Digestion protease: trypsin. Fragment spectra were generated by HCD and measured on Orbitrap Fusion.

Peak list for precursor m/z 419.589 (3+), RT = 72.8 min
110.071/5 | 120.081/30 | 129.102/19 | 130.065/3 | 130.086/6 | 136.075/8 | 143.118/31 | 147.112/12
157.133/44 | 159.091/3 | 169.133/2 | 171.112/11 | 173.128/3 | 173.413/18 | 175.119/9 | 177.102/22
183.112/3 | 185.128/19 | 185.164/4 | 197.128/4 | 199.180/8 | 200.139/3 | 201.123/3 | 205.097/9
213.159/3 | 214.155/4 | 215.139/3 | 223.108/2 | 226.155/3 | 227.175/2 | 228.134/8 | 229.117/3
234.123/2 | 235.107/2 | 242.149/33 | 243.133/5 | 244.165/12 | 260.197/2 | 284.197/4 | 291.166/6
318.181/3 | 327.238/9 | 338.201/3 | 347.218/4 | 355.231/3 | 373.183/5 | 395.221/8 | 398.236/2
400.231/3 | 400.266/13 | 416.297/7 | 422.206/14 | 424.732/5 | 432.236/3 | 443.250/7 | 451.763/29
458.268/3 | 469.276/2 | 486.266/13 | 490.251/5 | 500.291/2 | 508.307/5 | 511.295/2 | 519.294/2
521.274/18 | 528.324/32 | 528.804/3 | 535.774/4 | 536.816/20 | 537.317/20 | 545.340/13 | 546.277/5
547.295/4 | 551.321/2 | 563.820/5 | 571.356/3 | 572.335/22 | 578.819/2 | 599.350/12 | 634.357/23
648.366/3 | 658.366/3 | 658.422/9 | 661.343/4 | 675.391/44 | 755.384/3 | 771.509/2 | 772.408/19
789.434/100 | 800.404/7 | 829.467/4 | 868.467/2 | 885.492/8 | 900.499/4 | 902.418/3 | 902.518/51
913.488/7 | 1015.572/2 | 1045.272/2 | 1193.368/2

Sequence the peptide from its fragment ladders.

Precursor m/z = 419.589, charge = 3+, neutral mass = 1255.745 Da.

y ions in order from the C-terminus, measured from water plus a proton (19.018):
y1 147.112: +128.094 = K
y2 244.165: +97.053 = P
y3 400.266: +156.101 = R
y4 528.324: +128.058 = Q
y5 675.391: +147.067 = F
y6 789.434: +114.043 = N
y7 902.518: +113.084 = L/I
From the final y ion to the full peptide (MH+): 354.23 = an unresolved gap

b ladder, starting at 1.007 for a proton, read from the N-terminus:
b2 185.128: +184.121 = a mass that would fit A + L/I
b3 242.149: +57.021 = G
b4 355.231: +113.082 = L/I

So far the sequence reads <gap 184.121>GLLNFQRPK, with masses in place of the unread parts. L = Leu or Ile.

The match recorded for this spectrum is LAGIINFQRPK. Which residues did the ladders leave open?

LA accounts for the 184.121 gap (calc. 184.121).
The peptide's calculated mass is 1255.740 Da.

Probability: 99%
Fragment assignments: 147.112 = y1; 244.165 = y2; 400.266 = y3; 528.324 = y4; 675.391 = y5; 338.201 = y5 2+; 789.434 = y6; 395.221 = y6 2+; 902.518 = y7; 451.763 = y7 2+; 508.307 = y8 2+; 536.816 = y9 2+; 572.335 = y10 2+; 185.128 = b2; 242.149 = b3; 355.231 = b4; 129.102 = y1-H2O; 130.086 = y1-NH3; 226.155 = y2-H2O; 511.295 = y4-NH3; 658.366 = y5-NH3; 772.408 = y6-NH3; 885.492 = y7-NH3; 443.250 = y7-NH3 2+; 563.820 = y10-NH3 2+; 157.133 = a2; 214.155 = a3; 327.238 = a4; 143.118 = int. GI-CO; 171.112 = int. GI; 199.180 = int. II-CO; 200.139 = int. IN-CO; 227.175 = int. II; 228.134 = int. IN; 284.197 = int. GII; 398.236 = int. GIIN; 432.236 = int. FQR; 546.277 = int. NFQR; 120.081 = imm. F; 537.317 = y9 2+ iso1